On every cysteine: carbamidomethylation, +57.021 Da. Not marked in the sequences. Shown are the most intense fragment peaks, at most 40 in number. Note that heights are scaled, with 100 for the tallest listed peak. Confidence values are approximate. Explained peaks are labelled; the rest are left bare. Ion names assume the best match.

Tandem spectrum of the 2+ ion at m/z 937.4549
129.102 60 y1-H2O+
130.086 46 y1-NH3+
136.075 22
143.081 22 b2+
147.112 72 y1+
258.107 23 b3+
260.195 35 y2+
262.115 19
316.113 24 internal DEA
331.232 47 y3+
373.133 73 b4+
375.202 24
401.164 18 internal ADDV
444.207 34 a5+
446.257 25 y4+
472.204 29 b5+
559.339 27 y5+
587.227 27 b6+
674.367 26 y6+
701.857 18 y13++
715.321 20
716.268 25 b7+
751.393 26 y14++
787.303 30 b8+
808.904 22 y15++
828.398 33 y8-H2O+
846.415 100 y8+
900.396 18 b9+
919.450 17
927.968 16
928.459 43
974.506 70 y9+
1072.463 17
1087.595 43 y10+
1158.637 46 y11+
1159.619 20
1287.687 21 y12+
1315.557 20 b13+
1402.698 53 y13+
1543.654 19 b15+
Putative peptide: AADDVDEALKGDDIDAIK (confidence 99%)
Elemental formula: C78H128N20O33; Cleavages seen: 15 of 17; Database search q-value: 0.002; Neutral mass: 1872.895 Da; Cleavage: one end was not made by the enzyme; Stretches of unproven order: G11-D12

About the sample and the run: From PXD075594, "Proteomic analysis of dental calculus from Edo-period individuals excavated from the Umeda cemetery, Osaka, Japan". Calculus (<10 mg) decalcified with EDTA (Tryps-IN protocol); EDTA supernatant and washed pellet fractions digested with trypsin and Lys-C, C18 StageTip cleanup; LC-MS/MS on Orbitrap Q Exactive Plus. The sample: organism: Homo sapiens; material: dental calculus (archaeological). Proteins were proteolysed with trypsin. MS/MS on Q Exactive Plus, fragmentation by HCD.